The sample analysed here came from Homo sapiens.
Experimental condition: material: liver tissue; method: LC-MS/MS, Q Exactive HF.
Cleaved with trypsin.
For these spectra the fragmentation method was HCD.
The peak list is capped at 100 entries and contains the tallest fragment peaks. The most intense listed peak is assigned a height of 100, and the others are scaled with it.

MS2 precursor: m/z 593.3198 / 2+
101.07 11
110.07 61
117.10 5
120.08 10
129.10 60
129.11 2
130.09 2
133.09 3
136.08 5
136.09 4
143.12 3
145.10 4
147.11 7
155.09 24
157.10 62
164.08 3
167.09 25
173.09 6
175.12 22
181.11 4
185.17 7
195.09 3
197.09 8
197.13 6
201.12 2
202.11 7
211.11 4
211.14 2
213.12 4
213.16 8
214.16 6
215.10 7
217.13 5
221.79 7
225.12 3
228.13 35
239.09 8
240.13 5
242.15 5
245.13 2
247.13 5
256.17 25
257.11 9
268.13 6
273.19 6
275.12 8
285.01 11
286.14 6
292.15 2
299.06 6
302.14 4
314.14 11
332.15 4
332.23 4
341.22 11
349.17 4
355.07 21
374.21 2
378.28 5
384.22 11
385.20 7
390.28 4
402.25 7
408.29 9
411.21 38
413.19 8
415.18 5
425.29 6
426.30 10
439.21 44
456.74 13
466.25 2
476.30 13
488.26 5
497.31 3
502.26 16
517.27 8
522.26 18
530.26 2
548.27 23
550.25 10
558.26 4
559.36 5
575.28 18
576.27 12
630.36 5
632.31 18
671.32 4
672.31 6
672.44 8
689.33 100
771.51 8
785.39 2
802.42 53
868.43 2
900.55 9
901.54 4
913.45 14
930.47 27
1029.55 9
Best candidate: [Carbamyl]-IVQLGGSNAQR - near certain, 99%
Molecular formula: C48H84N18O17 | Calculated mass: 1184.6262 Da | Precursor error: -1.0 ppm | Matched intensity: 42% | Backbone bonds with an ion: 8 of 10 | Species: Homo sapiens | Neutral mass: 1184.625 Da
Peak identities:
101.07: Q immonium
129.10: a1+
129.11: R immonium
157.10: b1+
175.12: y1+
228.13: LGG internal
256.17: b2+
341.22: VQL internal
374.21: y3+
384.22: b3+
456.74: y9-H2O++
488.26: y4+
497.31: b4+
558.26: y5-NH3+
632.31: y6+
671.32: y7-H2O+
672.31: y7-NH3+
689.33: y7+
785.39: y8-NH3+
802.42: y8+
913.45: y9-NH3+
930.47: y9+
1029.55: y10+